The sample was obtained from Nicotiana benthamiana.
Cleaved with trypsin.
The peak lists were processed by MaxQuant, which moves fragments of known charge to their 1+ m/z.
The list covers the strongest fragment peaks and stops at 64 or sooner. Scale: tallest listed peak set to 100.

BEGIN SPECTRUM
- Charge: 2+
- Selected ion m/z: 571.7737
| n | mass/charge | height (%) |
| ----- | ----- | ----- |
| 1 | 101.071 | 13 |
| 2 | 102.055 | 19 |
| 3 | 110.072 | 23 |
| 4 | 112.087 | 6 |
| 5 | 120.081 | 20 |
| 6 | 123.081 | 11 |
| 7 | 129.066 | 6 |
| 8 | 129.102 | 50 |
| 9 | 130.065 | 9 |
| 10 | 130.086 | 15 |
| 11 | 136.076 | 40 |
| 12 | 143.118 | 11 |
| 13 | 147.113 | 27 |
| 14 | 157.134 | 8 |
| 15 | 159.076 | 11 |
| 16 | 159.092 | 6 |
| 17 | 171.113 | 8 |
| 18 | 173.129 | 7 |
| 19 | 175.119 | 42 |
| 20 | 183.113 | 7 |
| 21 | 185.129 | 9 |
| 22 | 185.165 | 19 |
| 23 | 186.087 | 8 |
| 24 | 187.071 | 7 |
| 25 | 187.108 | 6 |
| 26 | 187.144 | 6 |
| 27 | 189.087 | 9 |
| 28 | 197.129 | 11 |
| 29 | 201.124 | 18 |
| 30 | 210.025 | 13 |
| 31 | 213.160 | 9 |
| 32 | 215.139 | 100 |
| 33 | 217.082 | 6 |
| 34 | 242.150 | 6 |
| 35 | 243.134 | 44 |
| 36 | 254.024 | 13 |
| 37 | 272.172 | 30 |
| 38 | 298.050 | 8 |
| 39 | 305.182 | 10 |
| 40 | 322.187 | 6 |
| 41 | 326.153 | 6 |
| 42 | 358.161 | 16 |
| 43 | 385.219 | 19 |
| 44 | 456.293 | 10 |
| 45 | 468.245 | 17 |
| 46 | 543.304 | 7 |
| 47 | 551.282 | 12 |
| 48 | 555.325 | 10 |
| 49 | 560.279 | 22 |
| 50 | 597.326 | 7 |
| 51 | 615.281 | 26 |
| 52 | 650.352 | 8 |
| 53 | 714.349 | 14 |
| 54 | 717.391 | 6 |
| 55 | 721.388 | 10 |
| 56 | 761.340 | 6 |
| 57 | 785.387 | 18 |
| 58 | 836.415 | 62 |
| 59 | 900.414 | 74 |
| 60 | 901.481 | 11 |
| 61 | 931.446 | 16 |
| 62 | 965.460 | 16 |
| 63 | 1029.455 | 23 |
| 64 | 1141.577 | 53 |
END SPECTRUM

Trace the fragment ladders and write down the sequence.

The 2+ precursor ion, m/z 571.7737, has neutral mass 1141.533 Da.

Series: y; read from: C-terminus; start: water plus a proton (19.018):
y1 147.113: +128.095 = K
y3 305.182: +158.069 = a gap that may be A + S, or G + T (this step gives no order)
y4 468.245: +163.063 = Y
y5 615.281: +147.036 = M(+15.99)
y6 714.349: +99.068 = V
y7 785.387: +71.038 = A
y8 900.414: +115.027 = D
y9 1029.455: +129.041 = E
Beyond the last y ion, up to the whole peptide (MH+): 113.09 = L/I

b series, read from the N-terminus, starting from a proton (1.007):
b2 243.134: +242.127 = a gap that may be E + L/I, or K + N (this step gives no order)
b3 358.161: +115.027 = D

Result: LEDAVM(+15.99)Y[gap 158.069]K, incomplete where a mass is shown. Leu and Ile weigh the same, so both are written L.

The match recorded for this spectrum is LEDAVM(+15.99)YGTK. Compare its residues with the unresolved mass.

GT accounts for the 158.069 gap (calc. 158.069).
The whole peptide comes to 1141.533 Da, against 1141.533 measured.

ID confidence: confident
Ion assignments: {"a2+": 215.14, "y8+": 900.41, "y8-CH4SO+": 836.42, "y1-H2O+": 129.10, "b2+": 243.13, "immonium Y": 136.08, "y1+": 147.11, "y5+": 615.28, "y9+": 1029.46, "immonium E": 102.06, "y7+": 785.39, "y4+": 468.25, "y9-CH4SO+": 965.46, "b3+": 358.16, "y1-NH3+": 130.09, "y6+": 714.35, "y5-CH4SO+": 551.28, "y7-CH4SO+": 721.39, "y3+": 305.18, "y6-CH4SO+": 650.35}